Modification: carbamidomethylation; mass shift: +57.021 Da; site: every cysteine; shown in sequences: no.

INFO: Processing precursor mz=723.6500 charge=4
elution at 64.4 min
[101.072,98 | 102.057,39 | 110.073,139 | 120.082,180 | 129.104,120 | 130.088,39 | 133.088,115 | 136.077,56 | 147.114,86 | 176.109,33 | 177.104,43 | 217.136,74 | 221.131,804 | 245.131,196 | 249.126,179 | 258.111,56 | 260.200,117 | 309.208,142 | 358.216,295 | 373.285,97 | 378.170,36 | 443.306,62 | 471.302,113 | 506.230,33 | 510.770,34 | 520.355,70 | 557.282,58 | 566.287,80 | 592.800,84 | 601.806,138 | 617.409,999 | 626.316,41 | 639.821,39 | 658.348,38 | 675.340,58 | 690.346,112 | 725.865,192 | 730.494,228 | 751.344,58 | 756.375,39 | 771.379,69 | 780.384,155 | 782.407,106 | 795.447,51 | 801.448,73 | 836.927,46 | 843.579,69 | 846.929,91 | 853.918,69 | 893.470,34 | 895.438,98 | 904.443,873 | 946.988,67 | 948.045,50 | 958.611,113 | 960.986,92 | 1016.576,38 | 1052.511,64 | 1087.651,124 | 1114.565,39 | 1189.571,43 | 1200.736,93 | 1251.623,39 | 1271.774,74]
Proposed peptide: (+42.01)-AKTFEQLHSTIGHQALEDILPFLLK
Probability correct: 0.99
Chemical formula: C134H211N33O38; Share of listed intensity explained: 43%; Source protein: Stalled ribosome sensor GCN1 (GCN1, Q92616); Protein's organism: Homo sapiens; Neutral mass: 2890.571 Da
What each peak is: y5+ 617.409 | int LPF 358.216 | y6+ 730.494 | immonium F 120.082 | y5++ 309.208 | immonium H 110.073 | y9+ 1087.651 | y1-H2O+ 129.104 | y2+ 260.200 | y8+ 958.611 | int ILPF 471.302 | immonium Q 101.072 | y3+ 373.285 | y10+ 1200.736 | y1+ 147.114 | y11+ 1271.774 | y21+++ 801.448 | y4+ 520.355 | y7+ 843.579 | y17++ 948.045 | immonium E 102.057 | y1-NH3+ 130.088 | y18++ 1016.576 | int TFE 378.170 | int TFEQ 506.230

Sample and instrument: The sample material stems from Homo sapiens. Experimental condition: strain: HEK293; material: cells; fraction: 02. The data were collected using HCD fragmentation.